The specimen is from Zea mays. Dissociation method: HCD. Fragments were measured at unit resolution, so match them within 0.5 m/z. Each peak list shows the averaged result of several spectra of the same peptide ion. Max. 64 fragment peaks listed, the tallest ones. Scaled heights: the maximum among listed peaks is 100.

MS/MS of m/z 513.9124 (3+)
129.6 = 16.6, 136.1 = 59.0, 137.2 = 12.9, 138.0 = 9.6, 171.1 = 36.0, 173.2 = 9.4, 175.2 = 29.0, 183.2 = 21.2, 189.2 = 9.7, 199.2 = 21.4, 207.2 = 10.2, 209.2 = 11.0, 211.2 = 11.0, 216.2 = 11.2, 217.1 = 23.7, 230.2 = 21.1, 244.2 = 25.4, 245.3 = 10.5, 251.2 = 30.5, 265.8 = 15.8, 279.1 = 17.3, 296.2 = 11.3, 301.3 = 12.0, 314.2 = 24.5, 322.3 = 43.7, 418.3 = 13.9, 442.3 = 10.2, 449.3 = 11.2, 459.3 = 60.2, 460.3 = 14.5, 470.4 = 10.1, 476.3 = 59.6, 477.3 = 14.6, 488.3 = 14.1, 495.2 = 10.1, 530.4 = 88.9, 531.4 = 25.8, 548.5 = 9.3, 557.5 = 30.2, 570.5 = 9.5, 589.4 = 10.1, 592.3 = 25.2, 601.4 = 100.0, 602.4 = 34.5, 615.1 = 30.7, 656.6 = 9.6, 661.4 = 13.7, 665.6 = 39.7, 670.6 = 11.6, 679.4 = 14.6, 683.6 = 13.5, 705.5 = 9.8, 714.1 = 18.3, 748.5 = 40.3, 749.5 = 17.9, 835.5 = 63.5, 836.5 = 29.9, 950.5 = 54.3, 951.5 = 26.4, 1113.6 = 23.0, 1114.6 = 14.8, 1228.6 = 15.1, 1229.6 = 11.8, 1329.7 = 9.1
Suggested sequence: LPTDYDSFAAHFR 0.99
Calculated mass: 1538.7154 Da | Cleavages seen: 12 of 12
Assignments: immonium Y 136.1, y1 175.2, a2 183.2, b2 211.2, y3(2+) 230.2, y4(2+) 265.8, y5(2+) 301.3, y2 322.3, y7(2+) 418.3, y3-17 442.3, y3 459.3, y3 iso1 460.3, b8(2+) 470.4, y4 530.4, y4 iso1 531.4, y9-18(2+) 548.5, y9(2+) 557.5, y5 601.4, y5 iso1 602.4, y10(2+) 615.1, y11(2+) 665.6, b12(2+) 683.6, y12(2+) 714.1, y6 748.5, y6 iso1 749.5, y7 835.5, y7 iso1 836.5, y8 950.5, y8 iso1 951.5, y9 1113.6, y9 iso1 1114.6, y10 1228.6, y10 iso1 1229.6, y11 1329.7